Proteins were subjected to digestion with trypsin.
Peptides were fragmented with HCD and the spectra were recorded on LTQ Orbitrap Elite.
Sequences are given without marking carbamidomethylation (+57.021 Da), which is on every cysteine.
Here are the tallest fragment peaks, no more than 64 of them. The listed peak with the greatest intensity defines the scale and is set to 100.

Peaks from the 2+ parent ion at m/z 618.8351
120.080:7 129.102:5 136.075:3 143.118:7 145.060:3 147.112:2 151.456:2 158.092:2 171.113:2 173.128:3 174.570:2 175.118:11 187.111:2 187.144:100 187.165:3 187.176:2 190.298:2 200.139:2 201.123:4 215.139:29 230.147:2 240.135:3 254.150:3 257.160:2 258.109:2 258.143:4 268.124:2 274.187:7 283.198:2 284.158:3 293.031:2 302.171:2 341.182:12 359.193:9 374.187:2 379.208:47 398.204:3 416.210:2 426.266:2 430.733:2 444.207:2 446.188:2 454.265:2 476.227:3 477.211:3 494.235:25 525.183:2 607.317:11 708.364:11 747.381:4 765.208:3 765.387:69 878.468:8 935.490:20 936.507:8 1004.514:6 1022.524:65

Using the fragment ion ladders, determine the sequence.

With a charge of 2+, the precursor at m/z 618.8351 amounts to 1235.656 Da as a neutral molecule.

y ions read from the C-terminal end; the starting point is water plus a proton (19.018):
y1 175.118: +156.100 = R
y3 379.208: +204.090 = a gap that could be F + G
y4 494.235: +115.027 = D
y5 607.317: +113.082 = L/I
y6 708.364: +101.047 = T
y7 765.387: +57.023 = G
y8 878.468: +113.081 = L/I
y9 935.490: +57.022 = G
y10 1022.524: +87.034 = S
What is left from the last y ion to MH+: 214.14 = a gap that could be L/I + T

b ladder from the N-terminus, baseline proton = 1.007:
b2 215.139: +214.132 = a gap that could be L/I + T
b3 302.171: +87.032 = S
b4 359.193: +57.022 = G

Result: {214.132}SGLGTLD{204.090}R, incomplete where a mass is shown. Any L could be I.

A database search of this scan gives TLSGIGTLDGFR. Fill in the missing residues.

TL weighs 214.132, for the gap of 214.132.
GF weighs 204.090, for the gap of 204.090.
The whole peptide comes to 1235.651 Da, against 1235.656 measured.

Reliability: high, 99%
Marked peaks: 187.144 a2, 765.387 y7, 1022.524 y10, 379.208 y3, 215.139 b2, 494.235 y4, 935.490 y9, 341.182 b4-H2O, 607.317 y5, 175.118 y1, 708.364 y6, 359.193 b4, 878.468 y8, 143.118 int(GI-CO), 120.080 F immonium, 1004.514 y10-H2O, 201.123 int(LS), 747.381 y7-H2O, 258.143 int(LSG), 240.135 int(LSG-H2O), 284.158 b3-H2O, 477.211 y4-NH3, 476.227 y4-H2O, 173.128 int(LS-CO), 145.060 int(SG), 302.171 b3, 158.092 y1-NH3, 171.113 int(GI), 430.733 y8-H2O++, 454.265 b5-H2O, 374.187 y7-H2O++